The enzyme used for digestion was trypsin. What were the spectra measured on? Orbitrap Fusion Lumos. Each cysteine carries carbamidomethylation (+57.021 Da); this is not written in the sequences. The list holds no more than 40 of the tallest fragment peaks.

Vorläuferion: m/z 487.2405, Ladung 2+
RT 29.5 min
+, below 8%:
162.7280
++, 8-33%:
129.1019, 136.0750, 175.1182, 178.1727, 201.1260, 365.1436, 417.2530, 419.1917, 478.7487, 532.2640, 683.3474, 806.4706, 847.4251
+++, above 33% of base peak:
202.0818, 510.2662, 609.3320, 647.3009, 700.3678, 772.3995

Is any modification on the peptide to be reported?
No, there is none to report.

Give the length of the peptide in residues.
Residue count: 8.

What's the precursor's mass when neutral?
972.466 Da, the result of (m/z minus 1.00728) times 2.

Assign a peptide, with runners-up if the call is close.
SNYVSFTR (prob. 0.99)

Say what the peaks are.
y4+ = 510.2662 | y6+ = 772.3995 | y5+ = 609.3320 | b2+ = 202.0818 | y1+ = 175.1182 | b3+ = 365.1436 | imm Y = 136.0750

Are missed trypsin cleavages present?
None.

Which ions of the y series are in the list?
y1, y4, y5 and y6.